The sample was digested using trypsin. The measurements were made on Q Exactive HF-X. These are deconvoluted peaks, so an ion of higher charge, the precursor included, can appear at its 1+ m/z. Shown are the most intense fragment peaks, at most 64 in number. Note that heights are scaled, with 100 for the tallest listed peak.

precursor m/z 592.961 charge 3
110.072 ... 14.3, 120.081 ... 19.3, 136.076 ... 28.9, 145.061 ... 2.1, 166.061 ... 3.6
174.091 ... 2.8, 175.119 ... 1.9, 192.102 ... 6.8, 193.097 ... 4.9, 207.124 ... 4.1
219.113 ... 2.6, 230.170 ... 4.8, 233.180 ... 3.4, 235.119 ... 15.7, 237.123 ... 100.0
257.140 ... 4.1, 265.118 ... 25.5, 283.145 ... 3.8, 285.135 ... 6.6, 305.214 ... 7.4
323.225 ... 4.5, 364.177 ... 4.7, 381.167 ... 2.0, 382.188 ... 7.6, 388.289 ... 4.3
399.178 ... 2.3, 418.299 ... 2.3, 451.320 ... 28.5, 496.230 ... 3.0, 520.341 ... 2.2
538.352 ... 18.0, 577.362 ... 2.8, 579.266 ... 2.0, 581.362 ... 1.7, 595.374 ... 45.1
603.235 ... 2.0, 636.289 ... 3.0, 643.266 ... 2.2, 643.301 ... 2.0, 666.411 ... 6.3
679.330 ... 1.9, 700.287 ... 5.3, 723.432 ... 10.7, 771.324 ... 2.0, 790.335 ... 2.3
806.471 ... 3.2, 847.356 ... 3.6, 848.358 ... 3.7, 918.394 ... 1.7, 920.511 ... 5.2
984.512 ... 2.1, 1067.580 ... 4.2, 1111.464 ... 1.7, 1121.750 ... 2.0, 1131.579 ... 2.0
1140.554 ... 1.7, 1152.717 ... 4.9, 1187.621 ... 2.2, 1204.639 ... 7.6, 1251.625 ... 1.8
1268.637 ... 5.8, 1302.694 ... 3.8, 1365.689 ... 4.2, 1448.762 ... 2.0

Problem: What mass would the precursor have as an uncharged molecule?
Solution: The expression (m/z − 1.00728) × 3 evaluates to 1775.861 Da.

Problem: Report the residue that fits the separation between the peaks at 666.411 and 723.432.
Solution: The spacing comes out at 57.021. That corresponds to glycine (G), residue mass 57.021.

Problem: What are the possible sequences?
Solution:
- TYFPHFNM[Oxidation]GAGSK[TMTpro] 99%

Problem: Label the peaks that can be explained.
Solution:
451.320 y1
538.352 y2
595.374 y3
666.411 y4
723.432 y5
984.512 y7
1131.579 y8
1268.637 y9
1365.689 y10
265.118 b2
1111.464 b9
520.341 y2-H2O
577.362 y3-H2O
806.471 y6-CH4SO
920.511 y7-CH4SO
1067.580 y8-CH4SO
1204.639 y9-CH4SO
1448.762 y11-CH4SO
237.123 a2
145.061 int GS
207.124 int PH-CO
235.119 int PH
257.140 int HF-CO
285.135 int HF
382.188 int FPH
399.178 int HFN
496.230 int PHFN
643.266 int PHFNM[Oxidation]
700.287 int PHFNM[Oxidation]G
110.072 immonium H
120.081 immonium F
136.076 immonium Y
305.214 tag ion

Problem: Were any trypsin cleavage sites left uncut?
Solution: It has none.

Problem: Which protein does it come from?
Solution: Hemoglobin subunit alpha-D-like (LOC103051431, A0A9F2WBA1), residues 42 to 54.

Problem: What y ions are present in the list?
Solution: y1, y2, y3, y4, y5, y7, y8, y9 and y10.

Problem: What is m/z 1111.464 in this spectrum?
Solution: m/z 1111.464 is b9: the first 9 residues (TYFPHFNMG), charge 1+.